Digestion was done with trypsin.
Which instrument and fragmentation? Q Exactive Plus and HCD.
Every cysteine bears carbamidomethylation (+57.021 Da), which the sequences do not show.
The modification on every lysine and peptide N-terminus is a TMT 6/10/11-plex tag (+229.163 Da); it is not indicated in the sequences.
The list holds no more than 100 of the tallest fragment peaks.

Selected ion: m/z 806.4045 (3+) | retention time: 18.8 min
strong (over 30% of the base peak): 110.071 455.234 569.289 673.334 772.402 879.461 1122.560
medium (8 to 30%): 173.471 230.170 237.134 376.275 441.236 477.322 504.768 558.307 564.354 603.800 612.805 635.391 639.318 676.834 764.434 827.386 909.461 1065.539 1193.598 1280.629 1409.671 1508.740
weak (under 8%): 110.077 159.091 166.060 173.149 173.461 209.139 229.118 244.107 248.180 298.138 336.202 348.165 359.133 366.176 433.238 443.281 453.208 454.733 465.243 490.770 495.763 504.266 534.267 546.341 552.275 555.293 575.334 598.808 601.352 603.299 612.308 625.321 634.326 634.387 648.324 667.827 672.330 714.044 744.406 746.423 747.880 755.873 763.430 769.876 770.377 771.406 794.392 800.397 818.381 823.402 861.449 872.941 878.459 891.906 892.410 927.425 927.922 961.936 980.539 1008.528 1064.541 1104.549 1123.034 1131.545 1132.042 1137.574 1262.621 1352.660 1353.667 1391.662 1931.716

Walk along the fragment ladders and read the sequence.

The precursor's neutral mass is 2416.192 Da, given m/z 806.4045 and charge 3+.

Stepping through the y ions from the C-terminus, beginning from water plus a proton (19.018):
y1 376.275: +357.257 = K(+229.16)
y2 477.322: +101.047 = T
y3 564.354: +87.032 = S
y4 635.391: +71.037 = A
y5 764.434: +129.043 = E
y6 879.461: +115.027 = D
y7 1065.539: +186.078 = W
y8 1122.560: +57.021 = G
y9 1193.598: +71.038 = A
y10 1280.629: +87.031 = S
y11 1409.671: +129.042 = E
y12 1508.740: +99.069 = V
Last y -> MH+ (whole peptide): 908.46 = residues left unassigned

b series, N-terminal residue first, counted from a proton (1.007):
b? 443.281: +442.274 = a gap that could be G + R, or N + V, after taking off the terminal +229.16
b? 558.307: +115.026 = D
b? 673.334: +115.027 = D
b? 772.402: +99.068 = V
b? 909.461: +137.059 = H
b? 1008.528: +99.067 = V
b? 1137.574: +129.046 = E
b? 1352.660: +215.086 = a gap that could be N + T, or Q + S

Together the steps give [gap 442.274]DDVHVESAGWDEASTK, with each open stretch written as its mass.

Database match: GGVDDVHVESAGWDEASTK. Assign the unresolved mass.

(+229.16)-GGV accounts for the 442.274 gap (calc. 442.274).
The peptide's calculated mass is 2416.191 Da.

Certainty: secure, 99%
Fragment matches: 110.07 imm(H) | 159.09 imm(W) | 209.14 int. VH-CO | 229.12 int. VE | 230.17 whole tag | 237.13 int. VH | 244.11 int. GW | 336.20 int. VHV | 348.17 int. HVE-H2O | 359.13 int. GWD | 366.18 int. HVE | 376.28 y1 | 443.28 b3 | 453.21 int. HVES | 455.23 b7²⁺ | 465.24 int. VHVE | 477.32 y2 | 495.76 b8-H2O²⁺ | 504.77 b8²⁺ | 546.34 y3-H2O | 558.31 b4 | 564.35 y3 | 569.29 b9²⁺ | 603.80 b10-H2O²⁺ | 612.81 b10²⁺ | 635.39 y4 | 639.32 b11-H2O²⁺ | 648.32 b11²⁺ | 667.83 b12-H2O²⁺ | 673.33 b5 | 676.83 b12²⁺ | 744.41 a6 | 746.42 y5-H2O | 764.43 y5 | 769.88 b13²⁺ | 770.38 b13²⁺ 13C | 772.40 b6 | 800.40 precursor-H2O³⁺ | 818.38 b14-H2O²⁺ | 823.40 y13²⁺ | 827.39 b14²⁺ | 861.45 y6-H2O | 872.94 y14²⁺ | 879.46 y6 | 891.91 b15²⁺ | 892.41 b15²⁺ 13C | 909.46 b7 | 927.43 b16²⁺ | 927.92 b16²⁺ 13C | 961.94 b17-H2O²⁺ | 980.54 a8 | 1008.53 b8 | 1065.54 y7 | 1104.55 y8-H2O | 1122.56 y8 | 1137.57 b9 | 1193.60 y9 | 1262.62 y10-H2O | 1280.63 y10 | 1352.66 b12 | 1353.67 b12 13C | 1391.66 y11-H2O | 1409.67 y11 | 1508.74 y12